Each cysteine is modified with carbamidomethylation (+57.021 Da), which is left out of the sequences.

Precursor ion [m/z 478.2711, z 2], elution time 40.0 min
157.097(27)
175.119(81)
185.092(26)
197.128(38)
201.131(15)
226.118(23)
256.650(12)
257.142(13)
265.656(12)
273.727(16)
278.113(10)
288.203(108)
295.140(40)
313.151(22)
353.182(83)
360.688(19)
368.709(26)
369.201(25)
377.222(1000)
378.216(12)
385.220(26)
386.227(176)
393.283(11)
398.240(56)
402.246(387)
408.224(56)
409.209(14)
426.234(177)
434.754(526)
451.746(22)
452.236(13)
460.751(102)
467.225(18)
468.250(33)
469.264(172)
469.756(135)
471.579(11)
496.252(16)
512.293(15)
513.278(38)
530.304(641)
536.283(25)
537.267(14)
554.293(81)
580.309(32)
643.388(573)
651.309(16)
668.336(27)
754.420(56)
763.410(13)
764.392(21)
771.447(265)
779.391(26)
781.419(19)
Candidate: SPQLQNLR (high, 99%)
PTMs: none | Elemental formula: C40H70N14O13 | Precursor mass error: +3.1 ppm | Bonds covered: 7 of 7 | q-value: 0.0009 | Precursor neutral mass: 954.528 Da
Peaks accounted for: 175.119: y1; 288.203: y2; 402.246: y3; 530.304: y4; 265.656: y4++; 643.388: y5; 771.447: y6; 386.227: y6++; 434.754: y7++; 185.092: b2; 313.151: b3; 426.234: b4; 554.293: b5; 668.336: b6; 781.419: b7; 385.220: y3-NH3; 512.293: y4-H2O; 513.278: y4-NH3; 257.142: y4-NH3++; 754.420: y6-NH3; 295.140: b3-H2O; 408.224: b4-H2O; 409.209: b4-NH3; 536.283: b5-H2O; 537.267: b5-NH3; 651.309: b6-NH3; 763.410: b7-H2O; 764.392: b7-NH3; 157.097: a2; 398.240: a4; 469.264: p-H2O++; 469.756: p-NH3++; 226.118: internal-PQ

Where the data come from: Digest: trypsin. The instrument in this experiment was LTQ Orbitrap; ions were fragmented by CID.